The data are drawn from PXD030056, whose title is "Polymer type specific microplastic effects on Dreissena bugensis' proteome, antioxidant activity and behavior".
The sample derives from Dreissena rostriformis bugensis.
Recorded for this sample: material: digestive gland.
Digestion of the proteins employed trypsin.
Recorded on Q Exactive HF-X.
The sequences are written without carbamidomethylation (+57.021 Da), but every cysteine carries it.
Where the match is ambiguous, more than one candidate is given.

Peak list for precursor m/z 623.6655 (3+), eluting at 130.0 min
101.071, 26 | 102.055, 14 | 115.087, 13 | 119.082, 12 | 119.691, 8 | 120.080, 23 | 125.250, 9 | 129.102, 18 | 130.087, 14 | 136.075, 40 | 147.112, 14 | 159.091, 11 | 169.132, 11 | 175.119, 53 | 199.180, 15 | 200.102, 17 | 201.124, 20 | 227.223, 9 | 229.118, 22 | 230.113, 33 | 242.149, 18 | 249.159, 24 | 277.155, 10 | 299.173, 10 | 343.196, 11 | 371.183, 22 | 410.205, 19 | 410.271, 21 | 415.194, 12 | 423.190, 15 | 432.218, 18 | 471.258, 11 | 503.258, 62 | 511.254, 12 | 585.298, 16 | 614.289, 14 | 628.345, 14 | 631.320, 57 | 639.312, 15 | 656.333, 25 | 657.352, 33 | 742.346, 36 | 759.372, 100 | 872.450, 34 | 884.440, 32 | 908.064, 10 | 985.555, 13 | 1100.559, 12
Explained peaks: imm Q 101.071; imm E 102.055; y1 175.119; int QA 200.102; int LD-CO 201.124; int LD 229.118; b2 230.113; int QL 242.149; b3 343.196; y6-H2O²⁺ 371.183; y3-NH3 415.194; y3 432.218; b4 471.258; y4 503.258; b5 585.298; y5-NH3 614.289; y5 631.320; b6-NH3 639.312; b6 656.333; y6-NH3 742.346; y6 759.372; y7 872.450; b8 884.440; y8 985.555; y9 1100.559
ID: TQLQNALDLLQQAQER
Estimated confidence: near certain, 99%
Mods: none | Molecular formula: C78H133N25O28 | Error: -0.3 ppm | Share of listed intensity explained: 66% | Bond coverage: 13 of 15 | Source protein: Golgi integral membrane protein 4 (DPMN_162102, A0A9D4EPZ3) | Protein positions: 164-179